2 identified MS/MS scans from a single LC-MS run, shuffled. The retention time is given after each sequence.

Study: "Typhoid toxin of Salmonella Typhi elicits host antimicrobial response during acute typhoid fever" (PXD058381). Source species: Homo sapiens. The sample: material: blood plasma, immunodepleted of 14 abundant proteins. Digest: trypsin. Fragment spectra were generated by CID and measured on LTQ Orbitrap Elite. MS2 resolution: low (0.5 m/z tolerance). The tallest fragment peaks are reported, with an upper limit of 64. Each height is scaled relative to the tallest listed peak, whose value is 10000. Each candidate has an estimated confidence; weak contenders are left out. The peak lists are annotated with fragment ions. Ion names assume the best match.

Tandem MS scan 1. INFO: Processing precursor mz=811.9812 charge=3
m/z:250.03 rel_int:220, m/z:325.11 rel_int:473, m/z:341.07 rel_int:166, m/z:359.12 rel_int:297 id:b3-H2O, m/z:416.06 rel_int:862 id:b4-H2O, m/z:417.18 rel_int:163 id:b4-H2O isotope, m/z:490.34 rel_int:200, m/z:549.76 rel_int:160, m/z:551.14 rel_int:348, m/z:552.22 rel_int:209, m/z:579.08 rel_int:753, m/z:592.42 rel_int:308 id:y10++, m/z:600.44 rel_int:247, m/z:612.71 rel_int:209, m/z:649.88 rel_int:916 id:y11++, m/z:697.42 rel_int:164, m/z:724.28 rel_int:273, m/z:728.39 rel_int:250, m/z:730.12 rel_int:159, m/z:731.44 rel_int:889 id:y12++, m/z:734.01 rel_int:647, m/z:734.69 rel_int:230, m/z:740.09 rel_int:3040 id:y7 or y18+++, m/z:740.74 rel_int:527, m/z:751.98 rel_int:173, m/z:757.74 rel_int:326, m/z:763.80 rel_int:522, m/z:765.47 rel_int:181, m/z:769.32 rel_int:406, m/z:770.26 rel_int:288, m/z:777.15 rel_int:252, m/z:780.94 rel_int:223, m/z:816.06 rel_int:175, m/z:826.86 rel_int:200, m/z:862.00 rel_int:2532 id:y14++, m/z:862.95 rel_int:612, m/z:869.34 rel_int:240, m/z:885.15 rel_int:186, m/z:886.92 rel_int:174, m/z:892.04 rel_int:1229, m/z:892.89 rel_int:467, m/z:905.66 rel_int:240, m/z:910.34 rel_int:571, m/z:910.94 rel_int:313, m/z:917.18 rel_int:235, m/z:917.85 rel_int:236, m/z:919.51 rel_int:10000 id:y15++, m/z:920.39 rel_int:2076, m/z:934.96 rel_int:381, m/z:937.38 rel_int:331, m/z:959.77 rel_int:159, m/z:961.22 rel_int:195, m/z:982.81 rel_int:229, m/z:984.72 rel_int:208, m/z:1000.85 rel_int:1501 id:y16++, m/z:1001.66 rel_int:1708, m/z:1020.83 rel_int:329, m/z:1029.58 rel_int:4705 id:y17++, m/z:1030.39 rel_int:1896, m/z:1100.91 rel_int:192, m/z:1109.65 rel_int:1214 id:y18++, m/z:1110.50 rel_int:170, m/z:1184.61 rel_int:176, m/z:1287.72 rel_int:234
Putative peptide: ESC[+57.0215]GYDTC[+57.0215]YDWEKC[+57.0215]SASTSK
Chance of being right: 99%
Recorded at 38.7 min

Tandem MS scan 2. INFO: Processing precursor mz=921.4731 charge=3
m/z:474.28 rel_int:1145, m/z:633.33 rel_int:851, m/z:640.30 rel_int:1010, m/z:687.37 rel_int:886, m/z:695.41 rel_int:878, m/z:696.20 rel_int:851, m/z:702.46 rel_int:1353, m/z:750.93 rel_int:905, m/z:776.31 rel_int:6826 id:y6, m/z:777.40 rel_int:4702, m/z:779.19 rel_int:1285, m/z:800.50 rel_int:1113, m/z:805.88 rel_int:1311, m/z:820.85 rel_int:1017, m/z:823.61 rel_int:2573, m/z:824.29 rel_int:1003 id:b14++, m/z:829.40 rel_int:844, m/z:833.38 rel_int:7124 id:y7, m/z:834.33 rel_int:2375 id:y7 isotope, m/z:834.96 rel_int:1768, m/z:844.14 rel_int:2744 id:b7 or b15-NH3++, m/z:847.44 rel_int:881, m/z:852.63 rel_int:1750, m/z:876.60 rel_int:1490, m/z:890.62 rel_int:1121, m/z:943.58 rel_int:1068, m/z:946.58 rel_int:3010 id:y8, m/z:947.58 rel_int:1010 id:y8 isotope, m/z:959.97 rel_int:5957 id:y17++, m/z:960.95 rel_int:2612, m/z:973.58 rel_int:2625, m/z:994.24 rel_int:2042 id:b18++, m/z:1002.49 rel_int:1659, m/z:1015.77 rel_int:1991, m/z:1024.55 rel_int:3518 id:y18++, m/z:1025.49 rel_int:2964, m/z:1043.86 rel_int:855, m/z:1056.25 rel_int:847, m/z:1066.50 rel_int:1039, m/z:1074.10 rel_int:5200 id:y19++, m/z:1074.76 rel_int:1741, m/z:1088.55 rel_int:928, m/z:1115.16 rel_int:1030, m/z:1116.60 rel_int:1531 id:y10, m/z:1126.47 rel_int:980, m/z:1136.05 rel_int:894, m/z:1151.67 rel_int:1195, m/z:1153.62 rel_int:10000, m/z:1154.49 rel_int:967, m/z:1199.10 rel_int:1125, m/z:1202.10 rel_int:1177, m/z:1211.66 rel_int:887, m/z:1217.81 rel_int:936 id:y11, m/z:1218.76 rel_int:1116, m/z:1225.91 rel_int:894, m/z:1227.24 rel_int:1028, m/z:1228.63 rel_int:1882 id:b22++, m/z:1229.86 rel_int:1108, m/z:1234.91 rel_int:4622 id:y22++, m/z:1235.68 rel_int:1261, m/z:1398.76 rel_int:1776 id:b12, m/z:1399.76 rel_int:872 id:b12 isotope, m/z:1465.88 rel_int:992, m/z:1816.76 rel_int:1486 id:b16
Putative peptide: MYYSAVEPTKDIFTGLIGPMKIC[+57.0215]K
Chance of being right: 99%
Recorded at 88.8 min